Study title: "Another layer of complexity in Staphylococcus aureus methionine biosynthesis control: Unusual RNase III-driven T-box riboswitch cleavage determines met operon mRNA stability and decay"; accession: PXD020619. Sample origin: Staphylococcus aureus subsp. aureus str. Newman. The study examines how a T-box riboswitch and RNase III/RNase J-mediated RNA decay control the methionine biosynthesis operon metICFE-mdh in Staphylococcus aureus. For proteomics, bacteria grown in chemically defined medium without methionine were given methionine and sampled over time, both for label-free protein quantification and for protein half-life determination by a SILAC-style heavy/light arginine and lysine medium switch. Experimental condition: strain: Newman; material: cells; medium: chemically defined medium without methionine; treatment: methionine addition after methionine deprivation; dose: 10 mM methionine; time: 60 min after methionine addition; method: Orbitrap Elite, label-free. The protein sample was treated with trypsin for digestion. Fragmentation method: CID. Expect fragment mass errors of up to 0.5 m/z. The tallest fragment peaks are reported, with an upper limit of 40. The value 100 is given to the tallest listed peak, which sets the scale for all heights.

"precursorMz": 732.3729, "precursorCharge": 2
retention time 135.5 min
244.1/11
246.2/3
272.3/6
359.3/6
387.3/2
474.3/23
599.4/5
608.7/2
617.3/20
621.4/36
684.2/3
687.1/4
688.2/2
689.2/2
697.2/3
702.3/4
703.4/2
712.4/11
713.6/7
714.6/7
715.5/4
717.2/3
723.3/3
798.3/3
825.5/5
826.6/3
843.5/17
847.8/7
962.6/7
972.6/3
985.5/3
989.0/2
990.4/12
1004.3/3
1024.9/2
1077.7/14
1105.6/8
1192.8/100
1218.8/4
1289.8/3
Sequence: (+57.02)-TIDDDLLFDIAR [toss-up, 50%] / another sequence or form [toss-up, 50%]
Ion assignments: 244.1 is a2, 246.2 is y2, 272.3 is b2, 387.3 is b3, 474.3 is y4, 599.4 is b5-H2O, 617.3 is b5, 621.4 is y5, 712.4 is b6-H2O, 825.5 is b7-H2O, 826.6 is b7-H2O 13C, 843.5 is b7, 847.8 is y7, 972.6 is b8-H2O, 990.4 is b8, 1077.7 is y9, 1105.6 is b9, 1192.8 is y10, 1218.8 is b10, 1289.8 is b11